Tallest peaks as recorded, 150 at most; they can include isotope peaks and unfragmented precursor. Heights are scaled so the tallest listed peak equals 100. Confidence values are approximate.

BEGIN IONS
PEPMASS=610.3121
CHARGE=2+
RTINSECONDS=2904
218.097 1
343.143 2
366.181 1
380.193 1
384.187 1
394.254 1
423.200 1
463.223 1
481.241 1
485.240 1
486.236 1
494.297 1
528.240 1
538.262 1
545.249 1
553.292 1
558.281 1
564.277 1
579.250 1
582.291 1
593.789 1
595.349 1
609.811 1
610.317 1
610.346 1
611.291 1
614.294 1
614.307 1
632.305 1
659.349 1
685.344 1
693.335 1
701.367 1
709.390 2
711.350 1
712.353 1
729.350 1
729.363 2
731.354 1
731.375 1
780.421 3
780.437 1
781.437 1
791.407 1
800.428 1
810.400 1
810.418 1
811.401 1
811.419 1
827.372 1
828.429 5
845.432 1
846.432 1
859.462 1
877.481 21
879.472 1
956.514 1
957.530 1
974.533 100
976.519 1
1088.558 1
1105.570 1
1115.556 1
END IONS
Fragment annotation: 218.10 a2+, 343.14 b3+, 380.19 int(PPAN), 384.19 int(PANT), 481.24 int(PPANT), 485.24 int(PANTT), 494.30 y4+, 553.29 y10++, 582.29 int(PPANTT), 595.35 y5+, 632.31 int(PANTTF), 709.39 y6+, 780.42 y7+, 827.37 b8+, 859.46 y8-H2O+, 877.48 y8+, 956.51 y9-H2O+, 974.53 y9+, 1105.57 y10+
What it could be:
  NMPPANTTFVK 0.90
Chemical formula: C54H86N14O16S | Theoretical neutral mass: 1218.6067 Da | Explained intensity: 85% | Bond coverage: 8 of 10 | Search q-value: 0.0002

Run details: The peptides come from proteins digested with trypsin. MS used: timsTOF HT.